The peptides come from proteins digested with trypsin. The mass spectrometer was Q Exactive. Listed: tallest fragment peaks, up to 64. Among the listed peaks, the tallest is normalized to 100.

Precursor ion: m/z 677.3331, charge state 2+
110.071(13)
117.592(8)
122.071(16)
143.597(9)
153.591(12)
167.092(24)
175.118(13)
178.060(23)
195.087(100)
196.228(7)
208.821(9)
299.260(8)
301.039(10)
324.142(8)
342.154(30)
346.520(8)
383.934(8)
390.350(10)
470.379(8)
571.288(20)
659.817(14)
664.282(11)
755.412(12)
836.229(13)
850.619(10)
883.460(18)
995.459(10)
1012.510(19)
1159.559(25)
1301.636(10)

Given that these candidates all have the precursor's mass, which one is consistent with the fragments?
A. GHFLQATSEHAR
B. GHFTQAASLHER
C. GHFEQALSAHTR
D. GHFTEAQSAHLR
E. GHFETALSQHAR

Which one? C, GHFEQALSAHTR.

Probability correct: 0.99
What each peak is:
m/z 110.07: imm. H
m/z 167.09: a2
m/z 175.12: y1
m/z 195.09: b2
m/z 324.14: b3-H2O
m/z 342.15: b3
m/z 571.29: y5
m/z 755.41: y7
m/z 883.46: y8
m/z 1012.51: y9